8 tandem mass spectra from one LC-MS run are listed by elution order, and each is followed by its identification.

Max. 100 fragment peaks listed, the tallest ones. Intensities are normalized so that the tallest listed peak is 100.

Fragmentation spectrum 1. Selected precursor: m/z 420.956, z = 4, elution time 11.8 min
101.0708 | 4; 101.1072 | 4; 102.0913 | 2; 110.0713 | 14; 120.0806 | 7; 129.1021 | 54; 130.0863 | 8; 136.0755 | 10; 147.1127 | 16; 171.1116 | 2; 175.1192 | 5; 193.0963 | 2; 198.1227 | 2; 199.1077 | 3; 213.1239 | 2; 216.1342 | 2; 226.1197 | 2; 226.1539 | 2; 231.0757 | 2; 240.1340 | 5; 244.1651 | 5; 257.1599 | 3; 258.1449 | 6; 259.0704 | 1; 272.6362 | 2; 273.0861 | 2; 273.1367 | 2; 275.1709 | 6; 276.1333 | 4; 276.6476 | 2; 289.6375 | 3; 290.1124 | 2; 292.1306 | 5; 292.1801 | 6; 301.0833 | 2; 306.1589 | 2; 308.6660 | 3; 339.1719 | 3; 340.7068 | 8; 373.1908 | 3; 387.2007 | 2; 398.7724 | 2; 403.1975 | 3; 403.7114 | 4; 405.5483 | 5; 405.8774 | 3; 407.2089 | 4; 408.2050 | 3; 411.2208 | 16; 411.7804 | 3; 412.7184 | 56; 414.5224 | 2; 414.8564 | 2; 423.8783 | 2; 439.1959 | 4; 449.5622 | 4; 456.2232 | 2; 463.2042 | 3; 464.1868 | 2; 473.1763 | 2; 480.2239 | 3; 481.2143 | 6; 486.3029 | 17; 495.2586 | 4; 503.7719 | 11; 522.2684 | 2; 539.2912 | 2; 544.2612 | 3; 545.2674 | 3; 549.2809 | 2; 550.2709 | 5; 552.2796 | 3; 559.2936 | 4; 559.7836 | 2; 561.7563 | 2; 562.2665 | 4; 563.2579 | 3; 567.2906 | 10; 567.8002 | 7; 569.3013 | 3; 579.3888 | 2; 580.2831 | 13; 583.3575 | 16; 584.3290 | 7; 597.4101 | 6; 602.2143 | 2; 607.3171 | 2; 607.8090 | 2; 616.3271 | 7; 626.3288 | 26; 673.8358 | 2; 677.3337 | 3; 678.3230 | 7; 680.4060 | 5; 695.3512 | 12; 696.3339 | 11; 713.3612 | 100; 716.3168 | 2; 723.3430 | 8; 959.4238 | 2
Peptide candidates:
#1 NGYDPQYGARPMRR, probability 0.90
Modified residues: none
Molecular formula: C71H109N25O21S
Species: Akkermansia muciniphila
Order not shown by the fragments: N1-Y3, Y7-R10, P11-R13
Assignments:
y(1): 175.1192
y(8)++: 503.7719
y(9)++: 567.8002
y(10)++: 616.3271
y(10)+++: 411.2208
y(11)++: 673.8358
y(11)+++: 449.5622
b(10)++: 561.7563
y(8)-NH3++: 495.2586
y(9)-NH3++: 559.2936
y(10)-NH3++: 607.8090
immonium Q: 101.0708
immonium Y: 136.0755
Looks chimeric with: KSGFFQK (2+, m/z 421.23): y(1) 147.1127, b(2) 216.1342, y(2) 275.1709, b(5) 567.2906, y(5) 626.3288, b(6) 695.3512, y(6) 713.3612

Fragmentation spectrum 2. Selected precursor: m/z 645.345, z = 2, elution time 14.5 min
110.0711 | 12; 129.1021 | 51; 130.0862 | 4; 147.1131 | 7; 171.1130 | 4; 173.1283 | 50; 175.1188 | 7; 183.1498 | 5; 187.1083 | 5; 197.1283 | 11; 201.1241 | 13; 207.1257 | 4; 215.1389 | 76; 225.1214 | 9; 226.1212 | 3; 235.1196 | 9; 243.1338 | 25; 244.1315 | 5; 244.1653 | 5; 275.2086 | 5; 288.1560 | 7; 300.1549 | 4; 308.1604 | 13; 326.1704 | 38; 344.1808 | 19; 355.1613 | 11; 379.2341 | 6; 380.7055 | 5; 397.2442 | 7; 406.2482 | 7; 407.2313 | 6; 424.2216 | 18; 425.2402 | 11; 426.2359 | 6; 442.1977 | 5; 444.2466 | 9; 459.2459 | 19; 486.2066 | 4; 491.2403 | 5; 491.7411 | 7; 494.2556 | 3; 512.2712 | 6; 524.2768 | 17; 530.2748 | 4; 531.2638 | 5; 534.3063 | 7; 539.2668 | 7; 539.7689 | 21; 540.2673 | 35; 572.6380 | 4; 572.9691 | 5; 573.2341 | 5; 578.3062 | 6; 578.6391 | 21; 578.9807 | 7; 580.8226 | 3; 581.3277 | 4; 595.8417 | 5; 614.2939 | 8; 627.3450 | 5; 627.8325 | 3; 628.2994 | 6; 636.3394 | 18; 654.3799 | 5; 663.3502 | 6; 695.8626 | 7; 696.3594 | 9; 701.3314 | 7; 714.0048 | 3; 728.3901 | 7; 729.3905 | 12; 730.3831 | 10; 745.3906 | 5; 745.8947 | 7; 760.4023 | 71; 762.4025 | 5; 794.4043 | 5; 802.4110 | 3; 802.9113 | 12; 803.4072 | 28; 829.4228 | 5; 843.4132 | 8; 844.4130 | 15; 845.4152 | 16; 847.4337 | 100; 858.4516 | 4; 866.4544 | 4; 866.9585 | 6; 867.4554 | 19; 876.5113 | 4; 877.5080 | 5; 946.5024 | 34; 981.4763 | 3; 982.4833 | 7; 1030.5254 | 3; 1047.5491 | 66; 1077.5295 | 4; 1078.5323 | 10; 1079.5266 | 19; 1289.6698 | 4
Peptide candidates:
#1 EITVSPEQMKK, probability 0.99
Modified residues: none
Molecular formula: C55H96N14O19S
Species: Akkermansia muciniphila
Order not shown by the fragments: none
Assignments:
y(1): 147.1131
y(2): 275.2086
y(3): 406.2482
y(4): 534.3063
y(5): 663.3502
y(6): 760.4023
y(6)++: 380.7055
y(7): 847.4337
y(7)++: 424.2216
y(8): 946.5024
y(9): 1047.5491
y(9)++: 524.2768
y(10)++: 580.8226
b(2): 243.1338
b(3): 344.1808
b(5): 530.2748
y(1)-H2O: 129.1021
y(1)-NH3: 130.0862
y(7)-H2O: 829.4228
y(9)-NH3: 1030.5254
b(2)-H2O: 225.1214
b(3)-H2O: 326.1704
b(4)-H2O: 425.2402
b(5)-H2O: 512.2712
a(2): 215.1389
parent-H2O++: 636.3394
parent: 1289.6698
TV-CO internal: 173.1283
VS internal: 187.1083
TV internal: 201.1241
TVS internal: 288.1560
PEQ internal: 355.1613
PEQMK internal: 614.2939
y(10)++ isotope: 581.3277

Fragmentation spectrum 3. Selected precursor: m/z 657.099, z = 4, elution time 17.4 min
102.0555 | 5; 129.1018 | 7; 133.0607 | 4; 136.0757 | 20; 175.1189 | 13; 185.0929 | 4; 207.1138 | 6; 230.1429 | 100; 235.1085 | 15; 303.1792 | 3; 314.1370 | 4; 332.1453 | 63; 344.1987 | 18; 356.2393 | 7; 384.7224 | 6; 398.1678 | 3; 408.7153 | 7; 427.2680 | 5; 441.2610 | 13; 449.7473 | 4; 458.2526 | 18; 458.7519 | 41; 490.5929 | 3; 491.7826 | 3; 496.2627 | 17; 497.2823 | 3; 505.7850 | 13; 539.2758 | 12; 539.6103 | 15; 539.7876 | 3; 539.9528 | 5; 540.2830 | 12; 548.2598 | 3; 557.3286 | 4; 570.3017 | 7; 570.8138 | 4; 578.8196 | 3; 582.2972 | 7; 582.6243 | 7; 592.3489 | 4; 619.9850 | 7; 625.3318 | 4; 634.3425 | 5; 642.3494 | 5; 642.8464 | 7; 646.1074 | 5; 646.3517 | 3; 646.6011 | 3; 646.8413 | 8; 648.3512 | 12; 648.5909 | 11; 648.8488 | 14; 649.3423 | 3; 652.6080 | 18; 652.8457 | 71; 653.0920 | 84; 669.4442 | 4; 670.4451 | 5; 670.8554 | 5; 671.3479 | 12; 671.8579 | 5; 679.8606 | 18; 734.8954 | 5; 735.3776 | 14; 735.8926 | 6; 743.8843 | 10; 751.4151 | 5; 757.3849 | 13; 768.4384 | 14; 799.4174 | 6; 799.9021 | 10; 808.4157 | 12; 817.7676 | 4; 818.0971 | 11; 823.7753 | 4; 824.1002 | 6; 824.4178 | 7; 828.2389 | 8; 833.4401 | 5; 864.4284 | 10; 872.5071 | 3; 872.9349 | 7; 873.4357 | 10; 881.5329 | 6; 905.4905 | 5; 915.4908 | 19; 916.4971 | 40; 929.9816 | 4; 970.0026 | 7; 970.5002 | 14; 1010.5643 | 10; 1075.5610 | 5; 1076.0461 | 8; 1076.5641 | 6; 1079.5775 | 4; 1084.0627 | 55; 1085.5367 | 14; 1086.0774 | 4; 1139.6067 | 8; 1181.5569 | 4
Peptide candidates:
#1 KARPVSELEEQGLSREEIDQRR, probability 0.90
Modified residues: none
Molecular formula: C108H185N37O39
Species: Akkermansia muciniphila
Order not shown by the fragments: K1-R3, P4-E7, G12-E16, I18-D19, Q20-R21
Assignments:
y(1): 175.1189
y(3)++: 230.1429
y(5)++: 344.1987
y(6)++: 408.7153
y(11)++: 679.8606
y(12)++: 743.8843
y(12)+++: 496.2627
y(13)++: 808.4157
y(13)+++: 539.2758
y(14)++: 872.9349
y(14)+++: 582.2972
y(15)+++: 619.9850
y(19)+++: 757.3849
b(3): 356.2393
b(7): 768.4384
b(7)++: 384.7224
b(8): 881.5329
b(8)++: 441.2610
b(9): 1010.5643
b(9)++: 505.7850
b(10): 1139.6067
b(10)++: 570.3017
b(11)++: 634.3425
b(17)++: 970.0026
b(19)++: 1084.0627
b(21)+++: 817.7676
y(6)-NH3: 799.4174
y(10)-H2O++: 642.3494
y(10)-NH3++: 642.8464
y(11)-H2O++: 670.8554
y(11)-NH3++: 671.3479
y(12)-H2O++: 734.8954
y(12)-NH3++: 735.3776
y(13)-NH3++: 799.9021
y(14)-NH3++: 864.4284
b(7)-NH3: 751.4151
b(11)-H2O++: 625.3318
parent-NH3++++: 652.8457
immonium E: 102.0555
y(13)+++ isotope: 539.6103
parent-NH3++++ isotope: 653.0920
b(21)+++ isotope: 818.0971
y(14)++ isotope: 873.4357
b(17)++ isotope: 970.5002

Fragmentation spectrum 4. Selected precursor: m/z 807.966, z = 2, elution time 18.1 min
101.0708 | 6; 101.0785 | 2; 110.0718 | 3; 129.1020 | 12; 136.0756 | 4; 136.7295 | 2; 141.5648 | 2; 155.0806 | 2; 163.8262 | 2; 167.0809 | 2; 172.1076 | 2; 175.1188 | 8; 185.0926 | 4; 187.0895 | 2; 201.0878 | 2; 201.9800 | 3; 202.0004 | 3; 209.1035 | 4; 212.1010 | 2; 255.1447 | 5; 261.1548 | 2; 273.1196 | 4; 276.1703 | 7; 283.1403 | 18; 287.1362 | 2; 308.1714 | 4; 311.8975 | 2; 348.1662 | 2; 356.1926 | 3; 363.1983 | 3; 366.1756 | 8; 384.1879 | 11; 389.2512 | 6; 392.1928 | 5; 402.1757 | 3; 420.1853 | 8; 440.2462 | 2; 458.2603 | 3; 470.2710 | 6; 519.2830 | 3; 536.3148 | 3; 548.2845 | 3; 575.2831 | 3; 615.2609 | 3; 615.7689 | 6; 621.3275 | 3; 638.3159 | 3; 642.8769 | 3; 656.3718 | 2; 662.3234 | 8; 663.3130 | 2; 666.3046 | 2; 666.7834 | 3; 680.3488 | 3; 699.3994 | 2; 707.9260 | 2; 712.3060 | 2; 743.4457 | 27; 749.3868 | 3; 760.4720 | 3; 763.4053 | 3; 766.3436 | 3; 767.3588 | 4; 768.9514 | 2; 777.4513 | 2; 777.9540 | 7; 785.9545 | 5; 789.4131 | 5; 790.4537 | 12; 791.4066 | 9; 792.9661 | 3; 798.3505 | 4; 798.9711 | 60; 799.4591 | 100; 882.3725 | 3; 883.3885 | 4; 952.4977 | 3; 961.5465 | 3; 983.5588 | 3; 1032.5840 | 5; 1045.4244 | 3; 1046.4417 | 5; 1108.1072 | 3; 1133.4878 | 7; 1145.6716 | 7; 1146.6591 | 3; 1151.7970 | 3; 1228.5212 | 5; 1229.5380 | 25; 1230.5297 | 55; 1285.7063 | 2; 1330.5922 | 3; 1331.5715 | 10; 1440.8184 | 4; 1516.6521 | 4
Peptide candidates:
#1 EALRLASNKLGVSTR, probability 0.99
Modified residues: none
Molecular formula: C68H123N23O22
Species: Akkermansia muciniphila
Order not shown by the fragments: L3-R4, S7-N8, G11-V12
Assignments:
y(1): 175.1188
y(2): 276.1703
y(3): 363.1983
y(5): 519.2830
y(7): 760.4720
y(9): 961.5465
y(10): 1032.5840
y(11): 1145.6716
y(13)++: 707.9260
y(14)++: 743.4457
b(2): 201.0878
b(4): 470.2710
b(9): 983.5588
b(14): 1440.8184
y(12)-NH3++: 642.8769
parent-H2O++: 798.9711
parent-NH3++: 799.4591
ASN internal: 273.1196

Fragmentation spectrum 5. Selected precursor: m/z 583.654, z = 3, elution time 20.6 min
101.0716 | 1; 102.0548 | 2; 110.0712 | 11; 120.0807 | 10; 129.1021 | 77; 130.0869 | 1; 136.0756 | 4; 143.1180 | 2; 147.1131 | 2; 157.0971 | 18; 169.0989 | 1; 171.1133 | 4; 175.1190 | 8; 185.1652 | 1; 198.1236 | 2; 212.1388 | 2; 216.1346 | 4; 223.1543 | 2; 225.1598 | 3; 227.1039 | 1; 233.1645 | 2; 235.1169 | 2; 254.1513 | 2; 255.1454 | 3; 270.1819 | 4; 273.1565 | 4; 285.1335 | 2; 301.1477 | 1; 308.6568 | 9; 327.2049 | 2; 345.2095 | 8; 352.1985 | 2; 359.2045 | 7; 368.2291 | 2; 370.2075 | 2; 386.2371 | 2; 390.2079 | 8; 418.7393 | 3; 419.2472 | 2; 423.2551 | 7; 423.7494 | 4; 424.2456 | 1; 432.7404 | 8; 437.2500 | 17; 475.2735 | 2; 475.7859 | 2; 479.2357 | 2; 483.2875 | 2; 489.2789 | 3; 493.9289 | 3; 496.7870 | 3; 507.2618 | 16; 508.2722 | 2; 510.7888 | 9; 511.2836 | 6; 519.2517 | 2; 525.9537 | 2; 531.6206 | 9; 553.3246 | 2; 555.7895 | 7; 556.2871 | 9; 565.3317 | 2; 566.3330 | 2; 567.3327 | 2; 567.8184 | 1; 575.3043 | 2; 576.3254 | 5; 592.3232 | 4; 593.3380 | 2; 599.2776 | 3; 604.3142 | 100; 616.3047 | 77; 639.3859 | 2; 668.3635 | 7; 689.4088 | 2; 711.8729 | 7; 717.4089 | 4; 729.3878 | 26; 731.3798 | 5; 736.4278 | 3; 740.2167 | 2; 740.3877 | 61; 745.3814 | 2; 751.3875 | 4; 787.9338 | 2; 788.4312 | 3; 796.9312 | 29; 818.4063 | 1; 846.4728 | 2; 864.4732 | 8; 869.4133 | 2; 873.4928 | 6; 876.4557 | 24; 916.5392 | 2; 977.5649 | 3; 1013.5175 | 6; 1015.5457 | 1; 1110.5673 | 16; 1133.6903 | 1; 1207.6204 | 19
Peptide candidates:
#1 GVIGSKPPHFLPESQR, probability 0.99
Modified residues: none
Molecular formula: C79H125N23O22
Species: Akkermansia muciniphila
Order not shown by the fragments: S14-Q15
Assignments:
y(1): 175.1190
y(3): 390.2079
y(4): 519.2517
y(5): 616.3047
y(5)++: 308.6568
y(6): 729.3878
y(7): 876.4557
y(8): 1013.5175
y(8)++: 507.2618
y(9): 1110.5673
y(9)++: 555.7895
y(10): 1207.6204
y(10)++: 604.3142
y(11)++: 668.3635
y(12)++: 711.8729
y(13)++: 740.3877
y(13)+++: 493.9289
y(14)++: 796.9312
y(14)+++: 531.6206
y(15)++: 846.4728
b(2): 157.0971
b(3): 270.1819
b(4): 327.2049
b(7): 639.3859
b(8): 736.4278
b(9): 873.4928
b(9)++: 437.2500
b(10)++: 510.7888
b(11)++: 567.3327
y(5)-NH3: 599.2776
y(13)-H2O++: 731.3798
a(2): 129.1021
IG-CO internal: 143.1180
IG internal: 171.1133
SK-H2O internal: 198.1236
SK internal: 216.1346
PE internal: 227.1039
PH internal: 235.1169
GSK-H2O internal: 255.1454
GSK internal: 273.1565
HF internal: 285.1335
GSKP internal: 370.2075
IGSK internal: 386.2371
PPHFL internal: 592.3232
immonium Q: 101.0716
immonium E: 102.0548
immonium H: 110.0712
immonium F: 120.0807
y(9)++ isotope: 556.2871

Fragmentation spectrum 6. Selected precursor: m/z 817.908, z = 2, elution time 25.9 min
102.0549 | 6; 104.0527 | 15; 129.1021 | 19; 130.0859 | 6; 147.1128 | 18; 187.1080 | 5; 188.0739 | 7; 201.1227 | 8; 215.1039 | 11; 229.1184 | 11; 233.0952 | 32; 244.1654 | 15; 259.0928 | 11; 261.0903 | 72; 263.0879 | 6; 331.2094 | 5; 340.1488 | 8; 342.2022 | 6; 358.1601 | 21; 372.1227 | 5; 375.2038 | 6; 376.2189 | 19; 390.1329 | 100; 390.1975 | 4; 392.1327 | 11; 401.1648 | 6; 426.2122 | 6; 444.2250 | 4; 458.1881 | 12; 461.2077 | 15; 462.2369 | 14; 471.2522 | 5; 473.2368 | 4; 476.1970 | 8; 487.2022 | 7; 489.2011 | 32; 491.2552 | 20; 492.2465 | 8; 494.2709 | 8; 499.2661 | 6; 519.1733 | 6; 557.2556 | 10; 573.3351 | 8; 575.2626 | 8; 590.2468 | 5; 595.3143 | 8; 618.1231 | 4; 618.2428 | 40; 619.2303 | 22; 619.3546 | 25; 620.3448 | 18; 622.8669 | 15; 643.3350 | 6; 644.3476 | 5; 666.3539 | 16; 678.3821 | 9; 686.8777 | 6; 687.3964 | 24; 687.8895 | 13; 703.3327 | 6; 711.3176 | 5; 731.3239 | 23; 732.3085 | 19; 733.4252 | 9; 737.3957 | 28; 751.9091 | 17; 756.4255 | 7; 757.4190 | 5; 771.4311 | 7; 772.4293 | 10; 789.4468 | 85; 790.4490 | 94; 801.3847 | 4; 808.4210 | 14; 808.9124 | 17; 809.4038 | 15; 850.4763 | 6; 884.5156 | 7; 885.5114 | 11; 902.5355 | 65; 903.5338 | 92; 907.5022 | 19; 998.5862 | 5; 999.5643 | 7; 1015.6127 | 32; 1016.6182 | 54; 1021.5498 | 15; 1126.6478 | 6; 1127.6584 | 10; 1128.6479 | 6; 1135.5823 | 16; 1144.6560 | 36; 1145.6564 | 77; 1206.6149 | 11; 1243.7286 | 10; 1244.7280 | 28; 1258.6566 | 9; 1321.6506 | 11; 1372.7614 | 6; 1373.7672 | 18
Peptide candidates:
#1 VDVDANNGLAATYGVR, probability 0.90
Modified residues: none
Molecular formula: C69H111N21O25
Species: Akkermansia muciniphila
Order not shown by the fragments: V1-D2, G14-R16
Assignments:
y(3): 331.2094
y(4): 494.2709
y(5): 595.3143
y(6): 666.3539
y(7): 737.3957
y(8): 850.4763
y(9): 907.5022
y(10): 1021.5498
y(11): 1135.5823
y(12): 1206.6149
y(13): 1321.6506
b(2): 215.1039
a(2): 187.1080
parent-H2O++: 808.9124
parent-NH3++: 809.4038

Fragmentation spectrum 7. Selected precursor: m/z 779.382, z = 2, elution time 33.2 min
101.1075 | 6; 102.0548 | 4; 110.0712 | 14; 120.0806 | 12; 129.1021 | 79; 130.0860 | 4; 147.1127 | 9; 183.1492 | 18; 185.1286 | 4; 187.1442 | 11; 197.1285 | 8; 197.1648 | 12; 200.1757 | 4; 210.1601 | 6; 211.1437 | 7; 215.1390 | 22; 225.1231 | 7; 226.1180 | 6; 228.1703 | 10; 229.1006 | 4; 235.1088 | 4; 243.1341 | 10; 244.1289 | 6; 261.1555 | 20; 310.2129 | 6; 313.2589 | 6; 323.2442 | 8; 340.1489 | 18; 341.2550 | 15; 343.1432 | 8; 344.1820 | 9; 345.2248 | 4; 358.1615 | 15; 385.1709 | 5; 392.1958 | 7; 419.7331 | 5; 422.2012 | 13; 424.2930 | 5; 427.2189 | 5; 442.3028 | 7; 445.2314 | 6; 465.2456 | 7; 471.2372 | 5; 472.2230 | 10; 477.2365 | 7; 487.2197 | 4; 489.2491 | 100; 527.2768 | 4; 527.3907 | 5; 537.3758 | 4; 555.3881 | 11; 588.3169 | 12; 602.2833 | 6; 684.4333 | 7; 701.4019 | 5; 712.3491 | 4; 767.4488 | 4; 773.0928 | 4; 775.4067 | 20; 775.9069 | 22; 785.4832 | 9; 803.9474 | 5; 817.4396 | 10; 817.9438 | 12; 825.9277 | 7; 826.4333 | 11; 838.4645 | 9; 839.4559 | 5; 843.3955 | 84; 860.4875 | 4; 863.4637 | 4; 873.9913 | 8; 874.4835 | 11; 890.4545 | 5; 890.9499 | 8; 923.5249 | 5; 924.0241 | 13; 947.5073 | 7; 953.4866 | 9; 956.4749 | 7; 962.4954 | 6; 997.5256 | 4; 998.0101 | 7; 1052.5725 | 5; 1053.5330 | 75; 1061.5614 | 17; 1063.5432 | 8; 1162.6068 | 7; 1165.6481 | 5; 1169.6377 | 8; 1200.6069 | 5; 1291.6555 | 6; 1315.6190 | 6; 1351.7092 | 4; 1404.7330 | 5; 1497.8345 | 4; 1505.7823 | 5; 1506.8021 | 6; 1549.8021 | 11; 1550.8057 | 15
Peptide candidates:
#1 EIDFPIPGNDDAVR, probability 0.90
Modified residues: none
Molecular formula: C68H104N18O24
Species: Akkermansia muciniphila
Order not shown by the fragments: E1-I2, P7-D11, A12-R14
Assignments:
y(3): 345.2248
y(8): 843.3955
y(8)++: 422.2012
y(9): 956.4749
y(10): 1053.5330
y(11): 1200.6069
y(12): 1315.6190
b(2): 243.1341
b(3): 358.1615
b(5): 602.2833
b(2)-H2O: 225.1231
b(3)-H2O: 340.1489
b(4)-H2O: 487.2197
a(1): 102.0548
a(2): 215.1390
immonium F: 120.0806
Looks chimeric with: KVITIETPTGELVDHLVPMNK (3+, m/z 778.76): y(1) 147.1127, b(2) 228.1703, y(2) 261.1555, b(3) 341.2550, y(3) 392.1958, b(4) 442.3028, y(4) 489.2491, b(5) 555.3881, y(5) 588.3169, b(6) 684.4333, y(6) 701.4019, y(7) 838.4645, y(8) 953.4866, y(10) 1165.6481, b(11) 1169.6377, y(12) 1351.7092, y(14) 1549.8021

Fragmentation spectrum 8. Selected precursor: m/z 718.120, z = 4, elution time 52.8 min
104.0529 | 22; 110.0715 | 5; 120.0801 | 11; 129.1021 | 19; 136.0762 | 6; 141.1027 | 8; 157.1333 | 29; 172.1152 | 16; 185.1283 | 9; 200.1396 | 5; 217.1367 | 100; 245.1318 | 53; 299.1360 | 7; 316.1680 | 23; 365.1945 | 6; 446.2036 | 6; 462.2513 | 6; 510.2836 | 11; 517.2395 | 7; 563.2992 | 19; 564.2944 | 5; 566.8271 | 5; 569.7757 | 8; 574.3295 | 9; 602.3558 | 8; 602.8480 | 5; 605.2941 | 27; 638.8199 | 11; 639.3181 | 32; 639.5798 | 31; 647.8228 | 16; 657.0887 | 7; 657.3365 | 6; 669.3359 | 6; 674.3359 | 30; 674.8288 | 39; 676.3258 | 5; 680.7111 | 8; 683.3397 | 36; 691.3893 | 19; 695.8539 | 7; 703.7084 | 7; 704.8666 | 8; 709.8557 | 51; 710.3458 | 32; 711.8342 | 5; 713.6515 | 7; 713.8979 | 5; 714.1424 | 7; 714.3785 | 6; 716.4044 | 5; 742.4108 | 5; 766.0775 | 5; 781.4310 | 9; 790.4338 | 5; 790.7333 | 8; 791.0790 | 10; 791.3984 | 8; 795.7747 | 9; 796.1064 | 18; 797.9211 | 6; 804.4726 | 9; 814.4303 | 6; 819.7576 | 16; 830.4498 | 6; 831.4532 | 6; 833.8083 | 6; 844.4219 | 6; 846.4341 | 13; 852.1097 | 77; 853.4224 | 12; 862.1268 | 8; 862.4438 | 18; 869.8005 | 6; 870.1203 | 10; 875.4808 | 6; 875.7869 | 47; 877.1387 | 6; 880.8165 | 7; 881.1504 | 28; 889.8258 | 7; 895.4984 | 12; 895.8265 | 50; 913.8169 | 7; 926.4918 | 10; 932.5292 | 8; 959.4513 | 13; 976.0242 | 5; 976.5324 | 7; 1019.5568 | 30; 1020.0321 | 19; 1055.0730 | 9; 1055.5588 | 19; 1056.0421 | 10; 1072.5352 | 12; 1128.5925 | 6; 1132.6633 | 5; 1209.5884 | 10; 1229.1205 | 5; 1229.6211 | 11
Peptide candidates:
#1 MLAPSNFASVKEFEDALSQLKTVMGR, probability 0.99
Modified residues: none
Molecular formula: C126H205N33O39S2
Species: Akkermansia muciniphila
Order not shown by the fragments: M1-L2, A8-S9, F13-D15, V23-R26
Assignments:
y(4): 462.2513
y(5): 563.2992
y(6): 691.3893
y(7): 804.4726
y(8): 932.5292
y(9): 1019.5568
y(9)++: 510.2836
y(10): 1132.6633
y(10)++: 566.8271
y(11)++: 602.3558
y(14)++: 797.9211
y(15)++: 862.4438
y(16)++: 926.4918
y(17)++: 976.0242
y(19)++: 1055.0730
y(19)+++: 703.7084
y(20)++: 1128.5925
y(21)+++: 790.7333
y(22)++: 1229.1205
y(22)+++: 819.7576
y(23)+++: 852.1097
y(24)+++: 875.7869
y(24)++++: 657.0887
b(2): 245.1318
b(3): 316.1680
y(15)-H2O++: 853.4224
a(2): 217.1367
PSN internal: 299.1360
PSNF internal: 446.2036
PSNFA internal: 517.2395
immonium M: 104.0529
immonium F: 120.0801
y(24)++++ isotope: 657.3365
y(17)++ isotope: 976.5324
y(22)++ isotope: 1229.6211

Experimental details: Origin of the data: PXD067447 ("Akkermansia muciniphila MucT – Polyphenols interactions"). Material from Akkermansia muciniphila ATCC BAA-835 was analysed. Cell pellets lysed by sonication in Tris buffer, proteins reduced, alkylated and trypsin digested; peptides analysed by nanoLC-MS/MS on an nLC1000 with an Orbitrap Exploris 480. The sample: strain: MucT (ATCC BAA-835); material: cells; medium: basal medium; treatment: vehicle control; time: 12 h. The digestion used trypsin. Run on Orbitrap Exploris 480, fragmented with HCD.